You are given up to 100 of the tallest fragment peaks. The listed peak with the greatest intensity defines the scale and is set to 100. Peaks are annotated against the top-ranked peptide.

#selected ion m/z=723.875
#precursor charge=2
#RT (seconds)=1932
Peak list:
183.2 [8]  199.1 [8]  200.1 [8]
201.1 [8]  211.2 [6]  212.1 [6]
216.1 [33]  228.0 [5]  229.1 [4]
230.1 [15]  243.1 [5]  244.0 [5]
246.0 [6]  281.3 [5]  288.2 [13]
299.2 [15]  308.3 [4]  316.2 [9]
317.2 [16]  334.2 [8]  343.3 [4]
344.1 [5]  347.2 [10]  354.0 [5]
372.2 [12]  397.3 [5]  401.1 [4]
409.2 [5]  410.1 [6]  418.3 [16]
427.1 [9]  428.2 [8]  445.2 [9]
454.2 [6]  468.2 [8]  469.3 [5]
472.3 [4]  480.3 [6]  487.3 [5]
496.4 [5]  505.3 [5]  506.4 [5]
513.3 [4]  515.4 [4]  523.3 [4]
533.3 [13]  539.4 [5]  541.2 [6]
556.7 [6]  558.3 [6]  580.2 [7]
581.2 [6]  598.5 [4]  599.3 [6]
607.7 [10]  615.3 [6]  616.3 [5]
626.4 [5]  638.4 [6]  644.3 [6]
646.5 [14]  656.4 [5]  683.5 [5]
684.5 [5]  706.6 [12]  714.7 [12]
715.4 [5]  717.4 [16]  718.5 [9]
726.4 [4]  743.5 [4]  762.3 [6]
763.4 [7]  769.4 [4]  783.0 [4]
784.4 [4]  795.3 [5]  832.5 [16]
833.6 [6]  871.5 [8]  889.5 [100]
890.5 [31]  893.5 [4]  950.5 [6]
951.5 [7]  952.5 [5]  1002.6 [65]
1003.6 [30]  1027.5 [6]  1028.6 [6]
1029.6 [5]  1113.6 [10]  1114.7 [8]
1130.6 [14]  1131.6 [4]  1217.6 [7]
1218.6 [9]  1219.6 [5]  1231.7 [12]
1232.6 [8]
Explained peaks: 347.2 (y3), 418.3 (y4), 533.3 (y5), 646.5 (y6), 717.4 (y7), 832.5 (y8), 889.5 (y9), 1002.6 (y10), 1130.6 (y11), 1231.7 (y12), 216.1 (b2), 317.2 (b3), 445.2 (b4), 558.3 (b5), 615.3 (b6), 871.5 (y9-H2O), 1113.6 (y11-NH3), 199.1 (b2-NH3), 299.2 (b3-H2O), 427.1 (b4-H2O), 541.2 (b5-NH3), 784.4 (b8-NH3), 718.5 (y7 isotope), 833.6 (y8 isotope), 890.5 (y9 isotope), 1003.6 (y10 isotope), 1114.7 (y11-NH3 isotope), 1131.6 (y11 isotope), 1232.6 (y12 isotope)
Peptide: TNTQLGDALDATVK, probability 99%
Mods: none
Theoretical neutral mass: 1445.7362 Da
Backbone bonds with an ion: 10 of 13
Neutral mass: 1445.735 Da
Residues the ladder does not order: T1-N2, T12-K14

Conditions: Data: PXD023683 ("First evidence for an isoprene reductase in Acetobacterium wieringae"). Recorded for this sample: organism: enrichment culture (Acetobacterium wieringae and Comamonas sp.); material: cells; medium: H2/bicarbonate minimal medium; treatment: isoprene; time: 10 days. The digestion used trypsin. For these measurements the instrument was Orbitrap Fusion Lumos and fragmentation was done by HCD. Fragment m/z values are accurate only to about 0.5.